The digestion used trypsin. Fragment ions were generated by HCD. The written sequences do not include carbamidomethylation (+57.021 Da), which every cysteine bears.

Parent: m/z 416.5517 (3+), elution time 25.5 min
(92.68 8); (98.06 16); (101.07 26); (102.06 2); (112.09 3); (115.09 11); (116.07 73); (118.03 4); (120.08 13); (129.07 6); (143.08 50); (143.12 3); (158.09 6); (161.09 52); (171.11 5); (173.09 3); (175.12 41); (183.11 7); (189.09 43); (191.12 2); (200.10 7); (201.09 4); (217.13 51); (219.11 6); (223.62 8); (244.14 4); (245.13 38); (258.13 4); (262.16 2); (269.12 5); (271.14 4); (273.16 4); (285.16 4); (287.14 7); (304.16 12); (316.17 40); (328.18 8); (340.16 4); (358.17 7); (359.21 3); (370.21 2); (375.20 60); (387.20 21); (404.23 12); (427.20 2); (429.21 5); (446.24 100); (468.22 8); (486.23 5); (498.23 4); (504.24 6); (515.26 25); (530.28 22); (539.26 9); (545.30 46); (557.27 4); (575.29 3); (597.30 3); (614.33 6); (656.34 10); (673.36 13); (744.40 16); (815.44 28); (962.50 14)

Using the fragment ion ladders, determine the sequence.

The precursor is at m/z 416.5517, its charge is 3+, and its neutral mass is 1246.633 Da.

Start at 19.018 (water plus a proton) and follow the y series from the C-terminus:
y1 175.12: +156.10 = R
y2 304.16: +129.04 = E
y3 375.20: +71.04 = A
y4 446.24: +71.04 = A
y5 545.30: +99.06 = V
y6 673.36: +128.06 = Q
y7 744.40: +71.04 = A
y8 815.44: +71.04 = A
y9 962.50: +147.06 = F
Final y -> MH+: 285.14 = a gap that fits E + R, or V + W (order open)

Starting from a proton (1.007), the b series reads from the N-terminus:
b2 189.09: +188.08 = a gap that fits S + T (order open)
b ion 504.24: +315.15 = residues not identified by this step
b ion 575.29: +71.05 = A

Joining the ladders at b 189.09 and y 962.50: 97.06 = P

Sequence with mass gaps: (188.08 Da)PFAAQVAAER.

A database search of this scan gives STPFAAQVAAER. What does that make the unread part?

The gap of 188.08 is ST, calculated 188.080.
Peptide mass: 1246.631 Da (calculated).

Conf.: 0.99
Peaks accounted for:
m/z 446.24: y4
m/z 375.20: y3
m/z 161.09: a2
m/z 217.13: int PF-CO
m/z 143.08: int AA
m/z 545.30: y5
m/z 189.09: b2
m/z 175.12: y1
m/z 316.17: int PFA
m/z 245.13: int PF
m/z 815.44: y8
m/z 101.07: Q immonium
m/z 515.26: int PFAAQ
m/z 530.28: y10 2+
m/z 387.20: int PFAA
m/z 744.40: y7
m/z 962.50: y9
m/z 120.08: F immonium
m/z 673.36: y6
m/z 304.16: y2
m/z 115.09: int AA-CO
m/z 656.34: y6-NH3
m/z 223.62: y4 2+
m/z 328.18: y6-H2O 2+
m/z 358.17: y3-NH3
m/z 287.14: y2-NH3
m/z 200.10: int AQ
m/z 614.33: int PFAAQV
m/z 504.24: b5
m/z 158.09: y1-NH3
m/z 219.11: int FA
m/z 486.23: b5-H2O
m/z 429.21: y4-NH3
m/z 171.11: int VA
m/z 271.14: int AAQ
m/z 201.09: int AE
m/z 273.16: y5 2+
m/z 557.27: b6-H2O
m/z 112.09: R-NH3 immonium
m/z 143.12: int VA-CO
m/z 575.29: b6
m/z 173.09: int AE-CO
m/z 102.06: E immonium
m/z 370.21: int AAQV
m/z 191.12: int FA-CO